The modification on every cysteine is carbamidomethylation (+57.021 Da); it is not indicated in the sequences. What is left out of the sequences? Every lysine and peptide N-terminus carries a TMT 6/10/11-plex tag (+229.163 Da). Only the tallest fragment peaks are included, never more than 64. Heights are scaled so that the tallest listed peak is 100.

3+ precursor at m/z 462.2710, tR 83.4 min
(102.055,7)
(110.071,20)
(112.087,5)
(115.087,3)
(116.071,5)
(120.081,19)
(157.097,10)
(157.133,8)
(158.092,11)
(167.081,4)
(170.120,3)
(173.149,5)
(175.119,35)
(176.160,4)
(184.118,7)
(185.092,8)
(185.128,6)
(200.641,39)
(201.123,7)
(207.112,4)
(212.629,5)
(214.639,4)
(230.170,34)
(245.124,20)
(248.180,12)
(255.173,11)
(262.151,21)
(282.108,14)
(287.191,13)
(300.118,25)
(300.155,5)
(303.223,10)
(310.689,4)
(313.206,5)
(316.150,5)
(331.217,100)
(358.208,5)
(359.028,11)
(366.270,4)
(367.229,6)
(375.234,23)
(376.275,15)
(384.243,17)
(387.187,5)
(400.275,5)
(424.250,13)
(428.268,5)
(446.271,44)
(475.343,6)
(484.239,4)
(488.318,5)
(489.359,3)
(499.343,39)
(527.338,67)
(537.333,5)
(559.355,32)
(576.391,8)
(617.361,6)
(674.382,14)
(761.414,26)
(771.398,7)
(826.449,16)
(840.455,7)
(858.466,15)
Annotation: 112.087: imm R-NH3 | 157.097: int. PS-CO | 157.133: int. IA-CO | 158.092: y1-NH3 | 167.081: int. PS-H2O | 175.119: y1 | 185.092: int. PS | 185.128: int. IA | 201.123: int. IS | 230.170: whole tag | 245.124: y2-NH3 | 262.151: y2 | 282.108: int. PSD-H2O | 300.118: int. PSD | 300.155: int. DIA | 303.223: a1 | 316.150: int. SDI | 331.217: b1 | 358.208: y3-NH3 | 375.234: y3 | 387.187: int. SDIA | 400.275: a2 | 428.268: b2 | 446.271: y4 | 484.239: int. PSDIA | 499.343: a3 | 527.338: b3 | 559.355: y5 | 674.382: y6 | 761.414: y7 | 826.449: b6 | 840.455: y8-H2O | 858.466: y8
Candidate: TPVPSDIAISR [very high]
Mods: only the fixed ones; Formula: C58[13C]4H106N15[15N]O19; Monoisotopic mass: 1383.7925 Da; Precursor error: -0.9 ppm; Cleavages seen: 10 of 10; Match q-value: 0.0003; Protein: C-1-tetrahydrofolate synthase, cytoplasmic (Mthfd1, Q922D8); Residues whose order the peaks leave open: none

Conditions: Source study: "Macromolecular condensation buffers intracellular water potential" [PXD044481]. In terms of species, the sample is from Mus musculus. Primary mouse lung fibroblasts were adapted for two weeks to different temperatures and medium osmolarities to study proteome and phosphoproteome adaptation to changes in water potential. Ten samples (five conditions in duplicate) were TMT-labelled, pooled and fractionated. Sample conditions: material: primary lung fibroblasts; tmt channels: control, hypoosmotic, hyperosmotic, low temperature, high temperature (duplicates) mixed in one run. Proteins were subjected to digestion with trypsin. The peptide ions were fragmented by HCD; the mass spectrometer was Q Exactive.